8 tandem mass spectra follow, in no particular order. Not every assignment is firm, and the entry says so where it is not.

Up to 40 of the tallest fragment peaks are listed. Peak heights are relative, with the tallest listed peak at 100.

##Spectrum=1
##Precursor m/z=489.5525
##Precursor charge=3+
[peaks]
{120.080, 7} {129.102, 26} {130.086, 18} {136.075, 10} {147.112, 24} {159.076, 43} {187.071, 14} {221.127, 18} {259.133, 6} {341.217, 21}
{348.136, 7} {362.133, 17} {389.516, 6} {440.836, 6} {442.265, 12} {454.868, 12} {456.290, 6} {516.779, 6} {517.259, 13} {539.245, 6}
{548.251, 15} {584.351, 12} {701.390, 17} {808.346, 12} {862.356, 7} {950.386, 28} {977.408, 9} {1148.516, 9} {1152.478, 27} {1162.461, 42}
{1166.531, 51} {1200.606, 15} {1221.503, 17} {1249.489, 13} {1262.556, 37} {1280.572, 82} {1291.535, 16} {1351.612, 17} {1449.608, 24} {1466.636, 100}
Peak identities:
m/z 147.112: y1
m/z 517.259: y5
m/z 259.133: y5++
m/z 548.251: y10++
m/z 1166.531: y11
m/z 389.516: y11+++
m/z 1280.572: y12
m/z 1351.612: y13
m/z 187.071: b2
m/z 950.386: b9
m/z 1162.461: b11
m/z 1249.489: b12
m/z 129.102: y1-H2O
m/z 130.086: y1-NH3
m/z 1148.516: y11-H2O
m/z 1262.556: y12-H2O
m/z 539.245: b6-NH3
m/z 159.076: a2
m/z 1221.503: a12
m/z 1466.636: parent
Suggested sequence: DANAALEINPDSAK and a calcium ion in place of two protons (+37.947 Da), position not fixed by the fragments [0.90]

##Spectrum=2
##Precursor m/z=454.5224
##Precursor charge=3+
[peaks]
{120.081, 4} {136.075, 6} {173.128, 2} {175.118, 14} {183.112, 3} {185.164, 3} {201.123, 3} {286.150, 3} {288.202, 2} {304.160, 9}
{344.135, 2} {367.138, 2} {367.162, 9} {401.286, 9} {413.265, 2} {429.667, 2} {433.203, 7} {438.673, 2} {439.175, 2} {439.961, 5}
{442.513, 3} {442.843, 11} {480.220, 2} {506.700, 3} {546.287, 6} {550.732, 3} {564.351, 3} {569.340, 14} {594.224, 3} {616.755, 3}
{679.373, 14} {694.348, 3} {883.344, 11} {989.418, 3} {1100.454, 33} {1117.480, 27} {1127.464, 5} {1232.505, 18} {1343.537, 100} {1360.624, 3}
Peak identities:
m/z 175.118: y1
m/z 304.160: y2
m/z 433.203: y3
m/z 546.287: y4
m/z 438.673: y6++
m/z 989.418: y7
m/z 1117.480: y8
m/z 1232.505: y9
m/z 616.755: y9++
m/z 286.150: y2-H2O
m/z 429.667: y6-H2O++
m/z 1100.454: y8-NH3
m/z 550.732: y8-NH3++
m/z 136.075: immonium Y
m/z 439.175: y6++ isotope
Suggested sequence: EDQLEYLEER and a calcium ion in place of two protons (+37.947 Da), position not fixed by the fragments [0.90]

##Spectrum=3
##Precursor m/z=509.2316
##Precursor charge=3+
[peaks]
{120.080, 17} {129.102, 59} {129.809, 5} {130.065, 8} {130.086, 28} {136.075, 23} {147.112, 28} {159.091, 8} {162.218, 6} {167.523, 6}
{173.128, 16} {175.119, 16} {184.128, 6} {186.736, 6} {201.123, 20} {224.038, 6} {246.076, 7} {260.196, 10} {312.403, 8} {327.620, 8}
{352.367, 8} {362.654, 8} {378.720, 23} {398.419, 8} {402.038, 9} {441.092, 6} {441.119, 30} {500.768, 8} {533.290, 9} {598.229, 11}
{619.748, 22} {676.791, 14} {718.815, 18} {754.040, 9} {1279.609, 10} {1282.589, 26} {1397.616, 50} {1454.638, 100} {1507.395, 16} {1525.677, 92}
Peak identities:
m/z 147.112: y1
m/z 260.196: y2
m/z 533.290: y5
m/z 1282.589: y13
m/z 1397.616: y14
m/z 1454.638: y15
m/z 129.102: y1-H2O
m/z 130.086: y1-NH3
m/z 201.123: y4-NH3++
m/z 718.815: y15-H2O++
m/z 1525.677: parent
Suggested sequence: AGDNDGAAAVLDSAIK and a calcium ion in place of two protons (+37.947 Da), position not fixed by the fragments [0.40]

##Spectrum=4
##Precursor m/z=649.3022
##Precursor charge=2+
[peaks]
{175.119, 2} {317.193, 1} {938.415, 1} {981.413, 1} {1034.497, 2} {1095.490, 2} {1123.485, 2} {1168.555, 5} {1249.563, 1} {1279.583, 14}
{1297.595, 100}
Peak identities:
m/z 175.119: y1
m/z 317.193: y3
m/z 1168.555: y11
m/z 981.413: b9
m/z 1123.485: b11
m/z 938.415: y9-NH3
m/z 1095.490: a11
m/z 1297.595: parent
Suggested sequence: ENVSSEALEAAR + a sodium ion in place of a proton (+21.982 Da) (site open) [0.40]

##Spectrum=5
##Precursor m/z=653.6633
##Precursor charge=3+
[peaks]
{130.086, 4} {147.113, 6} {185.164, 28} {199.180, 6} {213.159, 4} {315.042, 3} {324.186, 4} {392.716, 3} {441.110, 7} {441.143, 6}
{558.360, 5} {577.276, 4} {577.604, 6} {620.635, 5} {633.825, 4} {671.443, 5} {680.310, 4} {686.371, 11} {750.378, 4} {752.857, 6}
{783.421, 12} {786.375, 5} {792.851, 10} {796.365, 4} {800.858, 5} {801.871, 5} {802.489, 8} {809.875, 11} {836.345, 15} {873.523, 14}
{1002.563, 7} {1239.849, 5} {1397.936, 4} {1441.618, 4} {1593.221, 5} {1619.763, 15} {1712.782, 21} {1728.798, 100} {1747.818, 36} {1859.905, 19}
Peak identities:
m/z 147.113: y1
m/z 686.371: y6
m/z 783.421: y7
m/z 752.857: y13++
m/z 809.875: y14++
m/z 1859.905: y16
m/z 620.635: y16+++
m/z 213.159: b2
m/z 836.345: b7
m/z 130.086: y1-NH3
m/z 1728.798: y15-H2O
m/z 324.186: b3-NH3
m/z 185.164: a2
Suggested sequence: VLQNDIDLLNPPAELEK plus a calcium ion in place of two protons (+37.947 Da), site not determined [0.90]

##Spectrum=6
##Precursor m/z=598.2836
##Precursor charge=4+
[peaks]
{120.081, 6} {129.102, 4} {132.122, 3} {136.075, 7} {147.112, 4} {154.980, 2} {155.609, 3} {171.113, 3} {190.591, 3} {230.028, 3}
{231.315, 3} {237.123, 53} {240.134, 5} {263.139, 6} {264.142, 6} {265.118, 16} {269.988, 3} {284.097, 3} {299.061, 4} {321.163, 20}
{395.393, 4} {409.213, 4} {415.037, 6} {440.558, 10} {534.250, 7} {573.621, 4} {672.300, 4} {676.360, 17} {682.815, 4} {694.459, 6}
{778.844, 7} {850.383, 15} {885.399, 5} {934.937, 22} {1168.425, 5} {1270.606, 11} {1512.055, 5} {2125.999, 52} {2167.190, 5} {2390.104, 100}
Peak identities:
m/z 147.112: y1
m/z 676.360: y8
m/z 778.844: y17++
m/z 885.399: y20++
m/z 934.937: y21++
m/z 2125.999: y24
m/z 265.118: b2
m/z 129.102: y1-H2O
m/z 237.123: a2
m/z 2390.104: parent
m/z 171.113: internal VA
m/z 136.075: immonium Y
Suggested sequence: TYASVVAAAAAAAADKEDGGAVSSAK with a calcium ion in place of two protons (+37.947 Da); the site is not settled [0.40]

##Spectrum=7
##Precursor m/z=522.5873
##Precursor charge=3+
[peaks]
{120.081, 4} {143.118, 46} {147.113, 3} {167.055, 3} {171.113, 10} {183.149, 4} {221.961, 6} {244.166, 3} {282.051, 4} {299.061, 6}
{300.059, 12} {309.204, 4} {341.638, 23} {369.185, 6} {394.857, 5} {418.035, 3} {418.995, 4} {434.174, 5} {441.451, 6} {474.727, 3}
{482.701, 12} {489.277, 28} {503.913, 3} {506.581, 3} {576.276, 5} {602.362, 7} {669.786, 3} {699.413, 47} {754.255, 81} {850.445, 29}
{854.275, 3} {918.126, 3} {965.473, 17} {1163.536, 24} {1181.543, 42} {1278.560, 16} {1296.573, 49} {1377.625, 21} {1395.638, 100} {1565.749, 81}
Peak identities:
m/z 489.277: y4
m/z 602.362: y5
m/z 699.413: y6
m/z 965.473: y8
m/z 1181.543: y10
m/z 1296.573: y11
m/z 1395.638: y12
m/z 171.113: b2
m/z 754.255: b7
m/z 474.727: y8-NH3++
m/z 1163.536: y10-H2O
m/z 1278.560: y11-H2O
m/z 1377.625: y12-H2O
m/z 143.118: a2
m/z 1565.749: parent
Suggested sequence: GIVDSEDLPLNISR and a calcium ion in place of two protons (+37.947 Da), position not fixed by the fragments [0.90]

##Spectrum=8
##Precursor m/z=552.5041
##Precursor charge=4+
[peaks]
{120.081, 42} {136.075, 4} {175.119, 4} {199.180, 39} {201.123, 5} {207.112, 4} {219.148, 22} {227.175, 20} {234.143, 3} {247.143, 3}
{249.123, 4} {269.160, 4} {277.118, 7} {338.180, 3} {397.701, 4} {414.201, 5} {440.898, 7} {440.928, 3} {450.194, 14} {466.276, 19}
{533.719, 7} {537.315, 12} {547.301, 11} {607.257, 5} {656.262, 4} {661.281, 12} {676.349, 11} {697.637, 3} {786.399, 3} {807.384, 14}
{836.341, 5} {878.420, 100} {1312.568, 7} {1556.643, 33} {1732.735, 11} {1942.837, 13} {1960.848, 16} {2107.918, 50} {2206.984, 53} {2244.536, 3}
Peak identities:
m/z 466.276: y3
m/z 537.315: y4
m/z 269.160: y4++
m/z 1732.735: y15
m/z 1960.848: y17
m/z 2107.918: y18
m/z 247.143: b2
m/z 1312.568: b12
m/z 1556.643: b14
m/z 1942.837: y17-H2O
m/z 219.148: a2
m/z 2206.984: parent
m/z 201.123: internal SL
m/z 249.123: internal FE-CO
m/z 277.118: internal FE
m/z 120.081: immonium F
m/z 136.075: immonium Y
Suggested sequence: VFEVSLADLQGDEDNAYRK + a calcium ion in place of two protons (+37.947 Da) (site open) [0.30]

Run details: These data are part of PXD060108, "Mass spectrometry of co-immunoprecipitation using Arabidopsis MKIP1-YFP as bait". The origin of the sample is Arabidopsis thaliana. Protease for the digest: trypsin. Data acquired on Q Exactive. Where isotope peaks gave a fragment's charge, it was converted to its singly charged m/z.